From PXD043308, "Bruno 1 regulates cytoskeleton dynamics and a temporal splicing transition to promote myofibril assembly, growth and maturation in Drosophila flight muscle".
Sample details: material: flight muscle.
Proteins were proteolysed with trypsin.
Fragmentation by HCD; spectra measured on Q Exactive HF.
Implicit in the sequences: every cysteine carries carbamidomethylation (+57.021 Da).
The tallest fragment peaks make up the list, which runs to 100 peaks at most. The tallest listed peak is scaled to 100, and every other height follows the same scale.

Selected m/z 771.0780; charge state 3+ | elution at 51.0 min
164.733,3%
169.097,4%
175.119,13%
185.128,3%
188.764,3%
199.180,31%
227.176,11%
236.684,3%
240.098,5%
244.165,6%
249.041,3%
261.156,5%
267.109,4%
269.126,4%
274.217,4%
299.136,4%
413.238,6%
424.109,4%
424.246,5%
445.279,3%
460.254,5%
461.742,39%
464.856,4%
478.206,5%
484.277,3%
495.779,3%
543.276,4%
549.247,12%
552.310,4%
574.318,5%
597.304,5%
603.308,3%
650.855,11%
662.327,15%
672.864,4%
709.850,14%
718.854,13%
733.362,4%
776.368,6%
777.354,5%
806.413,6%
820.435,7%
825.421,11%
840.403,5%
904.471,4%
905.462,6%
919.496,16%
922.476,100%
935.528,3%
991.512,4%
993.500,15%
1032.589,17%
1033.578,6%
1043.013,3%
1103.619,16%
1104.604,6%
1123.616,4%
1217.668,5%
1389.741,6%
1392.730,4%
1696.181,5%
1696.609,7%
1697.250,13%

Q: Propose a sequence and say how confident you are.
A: ILEQAQHVLANTAPGGHEAINK (prob. 99%)

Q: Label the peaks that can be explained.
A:
m/z 261.156: y2+
m/z 445.279: y4+
m/z 574.318: y5+
m/z 825.421: y8+
m/z 922.476: y9+
m/z 461.742: y9++
m/z 993.500: y10+
m/z 1392.730: y14+
m/z 1043.013: y20++
m/z 227.176: b2+
m/z 484.277: b4+
m/z 820.435: b7+
m/z 919.496: b8+
m/z 460.254: b8++
m/z 1032.589: b9+
m/z 1103.619: b10+
m/z 552.310: b10++
m/z 1217.668: b11+
m/z 1389.741: b13+
m/z 904.471: y9-H2O+
m/z 905.462: y9-NH3+
m/z 806.413: y16-NH3++
m/z 650.855: b12-H2O++
m/z 199.180: a2+
m/z 169.097: int AP
m/z 185.128: int LA
m/z 267.109: int HE
m/z 478.206: int PGGHE

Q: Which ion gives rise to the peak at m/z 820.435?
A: The peak at m/z 820.435 comes from b7+, that is, the first 7 residues (ILEQAQH), charge 1+.

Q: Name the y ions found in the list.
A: y2, y4, y5, y8, y9, y10, y14 and y20.

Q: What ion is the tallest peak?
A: Ion: y9+. m/z: 922.476. Corresponds to the last 9 residues (PGGHEAINK), charge 1+.